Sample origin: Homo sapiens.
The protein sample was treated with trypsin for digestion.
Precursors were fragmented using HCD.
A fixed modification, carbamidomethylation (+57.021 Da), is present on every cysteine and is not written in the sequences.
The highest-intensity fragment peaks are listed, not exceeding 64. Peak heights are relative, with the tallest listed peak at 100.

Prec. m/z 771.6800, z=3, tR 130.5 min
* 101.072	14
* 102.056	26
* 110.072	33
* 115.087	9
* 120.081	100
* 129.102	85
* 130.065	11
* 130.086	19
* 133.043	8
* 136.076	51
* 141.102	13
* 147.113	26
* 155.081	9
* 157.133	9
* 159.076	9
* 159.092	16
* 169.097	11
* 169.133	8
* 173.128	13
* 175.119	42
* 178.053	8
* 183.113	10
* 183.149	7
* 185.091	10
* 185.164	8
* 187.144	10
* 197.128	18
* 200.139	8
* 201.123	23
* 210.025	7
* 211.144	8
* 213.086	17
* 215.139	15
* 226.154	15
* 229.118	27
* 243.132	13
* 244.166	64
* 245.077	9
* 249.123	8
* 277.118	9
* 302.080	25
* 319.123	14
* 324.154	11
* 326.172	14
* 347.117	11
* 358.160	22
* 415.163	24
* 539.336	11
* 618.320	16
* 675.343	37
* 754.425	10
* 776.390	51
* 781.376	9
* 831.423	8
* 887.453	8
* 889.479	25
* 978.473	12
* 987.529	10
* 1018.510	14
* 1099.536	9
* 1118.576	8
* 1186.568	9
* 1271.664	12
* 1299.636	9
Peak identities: 102.056 imm E, 120.081 imm F, 133.043 imm C(cam), 175.119 y1, 201.123 a2, 229.118 b2, 358.160 b3, 618.320 y5, 675.343 y6, 776.390 y7, 889.479 y8, 1018.510 y9
Putative peptide: LDEIEGN[Deamidated]DCTFEITGNTVER (confidence 75%) or LDEIEGNDCTFEITGNTVER picked at isotope +1 (confidence 15%)
The extra dalton could be deamidation or an isotope peak.
Protein match: Rho guanine nucleotide exchange factor 6 (ARHGEF6, Q15052)
Position in protein: 506-525